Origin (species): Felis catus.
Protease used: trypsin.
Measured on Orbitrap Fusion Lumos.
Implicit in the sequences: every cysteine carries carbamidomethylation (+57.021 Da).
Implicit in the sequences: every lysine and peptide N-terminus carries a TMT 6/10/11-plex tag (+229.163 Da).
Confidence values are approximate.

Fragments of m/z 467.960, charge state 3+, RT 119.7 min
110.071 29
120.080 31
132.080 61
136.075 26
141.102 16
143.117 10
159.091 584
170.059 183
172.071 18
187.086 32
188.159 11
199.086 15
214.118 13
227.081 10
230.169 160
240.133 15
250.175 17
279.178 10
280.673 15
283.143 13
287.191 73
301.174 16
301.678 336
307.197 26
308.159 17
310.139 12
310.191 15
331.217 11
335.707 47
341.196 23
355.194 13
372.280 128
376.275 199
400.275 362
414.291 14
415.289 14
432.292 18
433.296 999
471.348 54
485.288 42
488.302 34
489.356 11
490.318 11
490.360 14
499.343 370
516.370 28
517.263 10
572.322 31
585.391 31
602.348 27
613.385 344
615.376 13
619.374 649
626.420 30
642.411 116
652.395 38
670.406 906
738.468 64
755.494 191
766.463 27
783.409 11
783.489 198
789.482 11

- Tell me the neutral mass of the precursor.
  Evaluating 3 × (m/z − 1.00728) gives 1400.858 Da.

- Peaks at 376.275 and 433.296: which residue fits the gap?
  The match is glycine (G): gap 57.021, residue mass 57.021.

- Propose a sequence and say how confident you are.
  1. GLVNGLWGK	very high, 99%

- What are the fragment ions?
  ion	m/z
y(1)	376.275
y(2)	433.296
y(3)	619.374
y(3)++	310.191
y(5)	789.482
b(1)	287.191
b(2)	400.275
b(3)	499.343
b(4)	613.385
b(5)	670.406
b(6)	783.489
y(2)-H2O	415.289
y(3)-NH3	602.348
y(3)-NH3++	301.678
b(5)-H2O	652.395
b(6)-NH3	766.463
a(2)	372.280
a(3)	471.348
a(4)	585.391
a(5)	642.411
a(6)	755.494
internal NG	172.071
internal VN	214.118
imm(W)	159.091
intact tag	230.169

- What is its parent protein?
  Hemoglobin subunit beta-A/B (HBB, P07412), residues 9 to 17.

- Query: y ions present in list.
  y1, y2, y3 and y5.

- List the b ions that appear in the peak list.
  b1, b2, b3, b4, b5 and b6.

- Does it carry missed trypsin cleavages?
  Missed sites: 0.